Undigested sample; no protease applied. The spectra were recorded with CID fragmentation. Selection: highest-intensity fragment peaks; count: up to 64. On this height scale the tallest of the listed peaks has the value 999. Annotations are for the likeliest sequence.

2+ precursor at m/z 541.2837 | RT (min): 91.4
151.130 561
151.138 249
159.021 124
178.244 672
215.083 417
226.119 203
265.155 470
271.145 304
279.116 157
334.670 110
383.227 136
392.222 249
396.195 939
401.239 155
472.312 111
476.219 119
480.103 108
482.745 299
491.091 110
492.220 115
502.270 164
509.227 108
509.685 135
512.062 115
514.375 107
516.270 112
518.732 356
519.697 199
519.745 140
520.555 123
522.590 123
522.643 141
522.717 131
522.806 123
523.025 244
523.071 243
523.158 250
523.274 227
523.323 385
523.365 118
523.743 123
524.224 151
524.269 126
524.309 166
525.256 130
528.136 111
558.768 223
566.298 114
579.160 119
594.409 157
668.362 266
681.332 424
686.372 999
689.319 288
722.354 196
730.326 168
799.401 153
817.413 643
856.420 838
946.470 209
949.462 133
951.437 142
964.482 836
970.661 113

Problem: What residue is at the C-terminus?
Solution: Valine (V)

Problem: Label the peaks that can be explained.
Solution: y(2) = 265.155, b(4)-H2O = 383.227, y(3) = 396.195, b(4) = 401.239, b(5) = 516.270, y(5) = 566.298, b(7)-H2O = 668.362, y(6) = 681.332, b(7) = 686.372, b(8)-H2O = 799.401, b(8) = 817.413, b(9)-H2O = 946.470, b(9) = 964.482

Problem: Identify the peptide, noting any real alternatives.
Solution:
* SLTVDGIMFV: 99%